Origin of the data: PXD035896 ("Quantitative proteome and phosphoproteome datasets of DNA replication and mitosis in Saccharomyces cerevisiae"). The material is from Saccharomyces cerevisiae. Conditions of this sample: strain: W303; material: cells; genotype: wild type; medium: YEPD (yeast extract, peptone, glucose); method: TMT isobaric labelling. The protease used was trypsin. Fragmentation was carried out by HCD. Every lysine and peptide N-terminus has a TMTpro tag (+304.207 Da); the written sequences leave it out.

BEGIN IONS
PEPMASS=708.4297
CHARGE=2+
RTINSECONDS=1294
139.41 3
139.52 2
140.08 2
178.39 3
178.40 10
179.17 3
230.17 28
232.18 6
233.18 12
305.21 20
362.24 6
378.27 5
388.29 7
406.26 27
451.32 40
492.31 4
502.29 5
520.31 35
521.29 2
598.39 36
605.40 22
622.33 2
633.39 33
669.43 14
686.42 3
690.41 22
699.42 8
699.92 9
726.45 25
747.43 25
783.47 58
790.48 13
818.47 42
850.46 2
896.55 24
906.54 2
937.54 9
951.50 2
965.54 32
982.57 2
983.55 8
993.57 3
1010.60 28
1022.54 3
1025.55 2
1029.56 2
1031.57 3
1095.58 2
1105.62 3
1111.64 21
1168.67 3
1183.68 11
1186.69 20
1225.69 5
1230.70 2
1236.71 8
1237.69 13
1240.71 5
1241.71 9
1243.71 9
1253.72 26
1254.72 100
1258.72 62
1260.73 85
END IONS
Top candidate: TNLGGAFK
Estimated confidence: secure
Alternative assignments: none
Mods: only the fixed ones | Precursor mass error: +1.3 ppm | Matched intensity: 52% | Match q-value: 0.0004 | Source protein: Eukaryotic translation initiation factor 3 subunit J (HCR1, Q05775) | Protein positions: 237-244 | Species: Saccharomyces cerevisiae | Precursor neutral mass: 1414.845 Da
Assignments:
mz,ion
305.21,whole tag
378.27,a1
406.26,b1
451.32,y1
492.31,a2
502.29,b2-H2O
520.31,b2
598.39,y2
605.40,a3
633.39,b3
669.43,y3
690.41,b4
699.42,parent-H2O²⁺
699.92,parent-NH3²⁺
726.45,y4
747.43,b5
783.47,y5
790.48,a6
818.47,b6
896.55,y6
937.54,a7
965.54,b7
993.57,y7-NH3
1010.60,y7